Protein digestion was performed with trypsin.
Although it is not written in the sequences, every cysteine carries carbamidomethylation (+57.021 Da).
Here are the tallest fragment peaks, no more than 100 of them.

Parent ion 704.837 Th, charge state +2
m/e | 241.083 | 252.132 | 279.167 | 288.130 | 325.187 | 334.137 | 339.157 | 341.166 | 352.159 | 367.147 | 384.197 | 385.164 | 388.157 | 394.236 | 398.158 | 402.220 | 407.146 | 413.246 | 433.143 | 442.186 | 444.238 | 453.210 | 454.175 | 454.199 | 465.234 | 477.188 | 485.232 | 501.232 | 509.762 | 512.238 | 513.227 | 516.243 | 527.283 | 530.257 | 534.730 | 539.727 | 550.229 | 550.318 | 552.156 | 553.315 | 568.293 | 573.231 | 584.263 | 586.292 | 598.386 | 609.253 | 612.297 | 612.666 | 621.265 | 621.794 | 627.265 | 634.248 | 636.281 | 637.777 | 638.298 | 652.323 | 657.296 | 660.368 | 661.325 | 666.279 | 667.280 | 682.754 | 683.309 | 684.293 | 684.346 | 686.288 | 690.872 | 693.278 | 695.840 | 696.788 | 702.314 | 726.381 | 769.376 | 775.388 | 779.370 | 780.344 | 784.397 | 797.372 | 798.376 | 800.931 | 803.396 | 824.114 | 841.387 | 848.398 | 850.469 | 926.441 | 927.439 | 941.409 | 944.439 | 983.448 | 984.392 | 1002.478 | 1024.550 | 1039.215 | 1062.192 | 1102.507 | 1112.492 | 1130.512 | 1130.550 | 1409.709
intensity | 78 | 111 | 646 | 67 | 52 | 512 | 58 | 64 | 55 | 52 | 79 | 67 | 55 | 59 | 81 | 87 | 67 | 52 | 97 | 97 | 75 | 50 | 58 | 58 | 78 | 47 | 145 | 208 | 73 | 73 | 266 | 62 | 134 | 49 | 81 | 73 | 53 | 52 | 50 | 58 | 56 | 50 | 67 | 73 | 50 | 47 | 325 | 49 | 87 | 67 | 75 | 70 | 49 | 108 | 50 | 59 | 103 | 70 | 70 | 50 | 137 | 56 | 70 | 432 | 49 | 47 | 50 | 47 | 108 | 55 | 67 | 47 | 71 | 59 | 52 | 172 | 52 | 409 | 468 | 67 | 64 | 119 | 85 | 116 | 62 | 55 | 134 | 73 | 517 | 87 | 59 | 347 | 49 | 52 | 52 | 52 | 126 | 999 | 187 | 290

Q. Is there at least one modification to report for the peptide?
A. None to report.

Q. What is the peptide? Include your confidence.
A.
1) DPATGANGLFGEFL	99%

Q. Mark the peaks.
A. y(2) = 279.167, int(FGE) = 334.137, b(4) = 385.164, b(5) = 442.186, y(4) = 465.234, a(6) = 485.232, int(PATGAN) = 512.238, b(6) = 513.227, b(7)-H2O = 609.253, y(5) = 612.297, b(7) = 627.265, b(8)-H2O = 666.279, b(8)-NH3 = 667.280, b(8) = 684.293, prec-H2O^2 = 695.840, a(9) = 769.376, b(9)-H2O = 779.370, b(9)-NH3 = 780.344, b(9) = 797.372, b(10)-H2O = 926.441, b(10) = 944.439, b(11)-H2O = 983.448, a(12) = 1102.507, b(12)-H2O = 1112.492, b(12) = 1130.512

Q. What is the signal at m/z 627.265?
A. m/z 627.265: b(7), the first 7 residues (DPATGAN), charge 1+.

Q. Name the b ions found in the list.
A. b4, b5, b6, b7, b8, b9, b10 and b12.

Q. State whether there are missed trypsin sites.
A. Zero missed sites.

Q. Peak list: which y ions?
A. y2, y4 and y5.